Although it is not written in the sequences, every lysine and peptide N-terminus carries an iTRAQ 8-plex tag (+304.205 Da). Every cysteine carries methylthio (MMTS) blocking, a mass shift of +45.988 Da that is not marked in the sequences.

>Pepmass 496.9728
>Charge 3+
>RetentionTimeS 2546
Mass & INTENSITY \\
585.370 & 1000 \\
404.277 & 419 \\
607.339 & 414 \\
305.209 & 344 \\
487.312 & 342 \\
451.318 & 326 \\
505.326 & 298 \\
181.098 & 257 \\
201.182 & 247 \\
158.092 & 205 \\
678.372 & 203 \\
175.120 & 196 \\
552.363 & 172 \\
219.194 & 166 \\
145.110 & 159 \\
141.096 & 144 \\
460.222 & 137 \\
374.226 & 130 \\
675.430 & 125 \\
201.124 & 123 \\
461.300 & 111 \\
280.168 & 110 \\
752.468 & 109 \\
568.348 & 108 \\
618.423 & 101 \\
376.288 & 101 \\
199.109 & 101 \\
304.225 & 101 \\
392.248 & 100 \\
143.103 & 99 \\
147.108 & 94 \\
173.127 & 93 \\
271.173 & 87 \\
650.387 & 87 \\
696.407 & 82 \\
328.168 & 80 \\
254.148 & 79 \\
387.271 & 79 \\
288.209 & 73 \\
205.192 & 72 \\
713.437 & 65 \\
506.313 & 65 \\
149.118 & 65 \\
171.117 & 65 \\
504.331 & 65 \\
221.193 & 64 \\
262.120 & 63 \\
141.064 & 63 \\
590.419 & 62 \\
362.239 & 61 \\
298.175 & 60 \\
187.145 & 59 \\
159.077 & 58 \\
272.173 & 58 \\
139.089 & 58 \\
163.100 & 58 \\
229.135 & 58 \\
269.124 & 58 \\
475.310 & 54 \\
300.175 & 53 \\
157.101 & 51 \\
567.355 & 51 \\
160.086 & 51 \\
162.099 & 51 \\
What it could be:
- VTLGTQPTVLR (prob. 99%)
Modifications: only the fixed ones
Elemental formula: C59[13C]7H117N18[15N]O19
Monoisotopic mass: 1487.8978 Da
Precursor mass error: -0.8 ppm
Explained intensity: 39%
Precursor neutral mass: 1487.897 Da
Order not fixed by the main ion series: P7-T8, V9-L10
Fragment annotation: 585.370 y5, 404.277 b1, 487.312 b2-18, 505.326 b2, 158.092 y1-17, 175.120 y1, 675.430 b4, 568.348 y5-17, 618.423 b3, 376.288 a1, 271.173 y2-17, 696.407 y6-17, 387.271 y3, 713.437 y6, 590.419 a3, 298.175 internal PTV, 567.355 y5-18

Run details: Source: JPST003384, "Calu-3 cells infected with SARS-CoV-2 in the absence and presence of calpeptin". Taxonomy: Homo sapiens. The study examines how the proteome of the human lung adenocarcinoma cell line Calu-3 changes on SARS-CoV-2 infection. Infection was done with and without calpeptin, a cysteine protease inhibitor that acts on the viral protease Mpro and on host cathepsin L and calpain. Each sample was fractionated, apparently by cation exchange, and the fractions were analysed by LC-MS/MS. Conditions of this sample: strain: Calu-3; material: cells. Cleaved with trypsin. Measured on TripleTOF 5600.